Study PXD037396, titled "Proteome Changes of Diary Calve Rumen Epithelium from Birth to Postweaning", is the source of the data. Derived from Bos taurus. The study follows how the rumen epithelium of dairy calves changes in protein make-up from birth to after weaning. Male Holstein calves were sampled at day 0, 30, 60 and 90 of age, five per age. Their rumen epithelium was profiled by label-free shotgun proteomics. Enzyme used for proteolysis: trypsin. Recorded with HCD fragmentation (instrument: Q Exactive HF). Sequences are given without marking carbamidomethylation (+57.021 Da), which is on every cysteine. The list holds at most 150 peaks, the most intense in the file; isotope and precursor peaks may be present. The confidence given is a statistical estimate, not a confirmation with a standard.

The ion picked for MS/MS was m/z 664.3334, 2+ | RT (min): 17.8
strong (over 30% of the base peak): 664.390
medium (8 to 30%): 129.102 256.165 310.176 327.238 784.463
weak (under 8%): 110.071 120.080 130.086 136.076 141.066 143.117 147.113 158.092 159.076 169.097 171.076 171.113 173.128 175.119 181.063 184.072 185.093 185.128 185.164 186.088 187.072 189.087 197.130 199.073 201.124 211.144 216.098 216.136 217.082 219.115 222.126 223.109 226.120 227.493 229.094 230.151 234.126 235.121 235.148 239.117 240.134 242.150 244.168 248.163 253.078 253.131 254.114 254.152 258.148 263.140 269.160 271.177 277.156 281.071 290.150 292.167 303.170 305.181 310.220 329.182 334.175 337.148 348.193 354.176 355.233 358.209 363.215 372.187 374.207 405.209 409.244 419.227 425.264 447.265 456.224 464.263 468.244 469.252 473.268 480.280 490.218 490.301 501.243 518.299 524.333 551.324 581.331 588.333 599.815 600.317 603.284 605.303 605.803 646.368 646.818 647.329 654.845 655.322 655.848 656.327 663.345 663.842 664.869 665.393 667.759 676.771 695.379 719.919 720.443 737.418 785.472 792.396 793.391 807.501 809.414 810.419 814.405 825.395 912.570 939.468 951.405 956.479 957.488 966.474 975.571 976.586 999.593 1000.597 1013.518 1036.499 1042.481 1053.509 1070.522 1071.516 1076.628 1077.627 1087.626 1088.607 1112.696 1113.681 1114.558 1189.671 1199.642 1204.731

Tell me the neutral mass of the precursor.
Result 1326.652 Da; calc: (m/z − 1.00728) × 2.

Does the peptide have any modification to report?
No, there is none to report.

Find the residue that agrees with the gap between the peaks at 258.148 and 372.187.
Between the peaks lies a gap of 114.039, matching asparagine (N), for which the residue mass is 114.043.

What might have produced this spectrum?
EKNFNNLYGTK (confidence 99%)

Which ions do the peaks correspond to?
147.113 (y1), 248.163 (y2), 305.181 (y3), 468.244 (y4), 581.331 (y5), 695.379 (y6), 348.193 (y6++), 809.414 (y7), 405.209 (y7++), 956.479 (y8), 1070.522 (y9), 599.815 (y10++), 258.148 (b2), 372.187 (b3), 129.102 (y1-H2O), 130.086 (y1-NH3), 792.396 (y7-NH3), 939.468 (y8-NH3), 1053.509 (y9-NH3), 240.134 (b2-H2O), 354.176 (b3-H2O), 501.243 (b4-H2O), 230.151 (a2), 655.322 (precursor-H2O++), 334.175 (internal-LYG), 120.080 (immonium F), 136.076 (immonium Y), 600.317 (y10++ iso1), 810.419 (y7 iso1), 957.488 (y8 iso1), 1071.516 (y9 iso1)

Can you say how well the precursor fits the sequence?
With a calculated m/z of 664.3357, the error comes to -3.4 ppm.

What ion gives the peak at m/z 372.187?
The peak at m/z 372.187 is b3: the first 3 residues (EKN), charge 1+.

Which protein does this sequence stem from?
Tripartite motif-containing protein 29 (TRIM29, A0A3Q1MGC2), residues 496 to 506; the same sequence is also encoded elsewhere (other genes: 1).

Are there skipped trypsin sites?
Yes: after K2 (1 in all).